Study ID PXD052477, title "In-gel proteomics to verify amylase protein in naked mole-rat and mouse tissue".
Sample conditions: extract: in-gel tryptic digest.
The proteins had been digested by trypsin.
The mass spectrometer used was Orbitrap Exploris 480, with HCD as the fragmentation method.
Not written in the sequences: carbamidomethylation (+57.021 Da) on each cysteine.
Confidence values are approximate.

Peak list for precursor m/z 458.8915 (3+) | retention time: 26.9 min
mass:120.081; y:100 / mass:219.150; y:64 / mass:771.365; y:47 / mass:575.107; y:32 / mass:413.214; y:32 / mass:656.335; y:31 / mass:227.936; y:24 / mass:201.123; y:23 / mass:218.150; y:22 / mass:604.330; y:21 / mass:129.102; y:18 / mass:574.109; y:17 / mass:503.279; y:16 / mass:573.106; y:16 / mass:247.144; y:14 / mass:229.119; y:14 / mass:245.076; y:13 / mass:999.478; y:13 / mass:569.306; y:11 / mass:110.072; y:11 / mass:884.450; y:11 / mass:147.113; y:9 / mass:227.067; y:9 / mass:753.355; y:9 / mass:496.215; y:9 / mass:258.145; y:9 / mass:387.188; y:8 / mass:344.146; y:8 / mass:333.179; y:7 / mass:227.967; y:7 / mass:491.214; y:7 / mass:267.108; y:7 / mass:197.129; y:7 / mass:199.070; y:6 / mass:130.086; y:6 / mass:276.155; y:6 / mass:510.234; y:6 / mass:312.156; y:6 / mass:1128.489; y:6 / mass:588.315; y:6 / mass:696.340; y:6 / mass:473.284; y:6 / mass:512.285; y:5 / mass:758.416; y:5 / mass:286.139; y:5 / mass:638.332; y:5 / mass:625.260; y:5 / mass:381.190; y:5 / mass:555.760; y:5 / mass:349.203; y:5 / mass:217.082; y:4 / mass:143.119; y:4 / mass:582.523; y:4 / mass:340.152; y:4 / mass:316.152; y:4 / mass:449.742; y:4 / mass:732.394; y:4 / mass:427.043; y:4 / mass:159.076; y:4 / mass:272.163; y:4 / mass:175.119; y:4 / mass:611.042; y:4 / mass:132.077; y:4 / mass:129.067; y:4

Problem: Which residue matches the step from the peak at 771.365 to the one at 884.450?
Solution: A difference of 113.085 is observed; it matches leucine or isoleucine (L/I), residue mass 113.084.

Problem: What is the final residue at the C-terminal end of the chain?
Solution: Lysine, written K.

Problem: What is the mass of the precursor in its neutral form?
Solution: The value is 1373.653 Da, the product of (m/z − 1.00728) and 3.

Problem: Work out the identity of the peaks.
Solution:
* 110.072 = Imm-H
* 120.081 = Imm-F
* 129.102 = y1-H2O
* 130.086 = y1-NH3
* 147.113 = y1
* 201.123 = VE-CO internal
* 217.082 = ED-CO internal
* 219.150 = a2
* 227.067 = ED-H2O internal
* 229.119 = VE internal
* 245.076 = ED internal
* 247.144 = b2
* 258.145 = y2-H2O
* 267.108 = HE internal
* 276.155 = y2
* 316.152 = IDS internal
* 344.146 = VED internal
* 381.190 = SGVH internal
* 413.214 = y3
* 491.214 = b4
* 512.285 = y4
* 555.760 = y10-H2O²⁺
* 569.306 = y5
* 638.332 = y6-H2O
* 656.335 = y6
* 753.355 = y7-H2O
* 771.365 = y7
* 884.450 = y8
* 999.478 = y9

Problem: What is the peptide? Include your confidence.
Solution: FVEDIDSGVHEK, 99%